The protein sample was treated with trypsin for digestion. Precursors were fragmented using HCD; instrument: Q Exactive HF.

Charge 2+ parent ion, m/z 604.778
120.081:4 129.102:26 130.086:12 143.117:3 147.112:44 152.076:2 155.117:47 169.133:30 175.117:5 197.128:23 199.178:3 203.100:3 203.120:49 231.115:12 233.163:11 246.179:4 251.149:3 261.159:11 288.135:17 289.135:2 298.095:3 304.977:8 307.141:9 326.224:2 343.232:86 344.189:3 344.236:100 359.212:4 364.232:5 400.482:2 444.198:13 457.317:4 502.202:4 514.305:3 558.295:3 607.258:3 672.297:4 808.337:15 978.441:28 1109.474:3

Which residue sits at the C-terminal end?
Lysine, symbol K.

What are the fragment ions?
y1+ 147.112, y2+ 307.141, y3+ 444.198, y4+ 607.258, y6+ 808.337, y8+ 978.441, y9+ 1109.474, b2+ 231.115, b3+ 288.135, y1-H2O+ 129.102, y1-NH3+ 130.086, a2+ 203.120, int(SNYH) 502.202

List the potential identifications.
VMGLSNYHC[+57.0215]K (almost certain)

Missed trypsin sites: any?
Count: 0.

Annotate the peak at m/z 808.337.
m/z 808.337, ion y6+, the last 6 residues (SNYHCK), charge 1+.

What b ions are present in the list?
b2 and b3.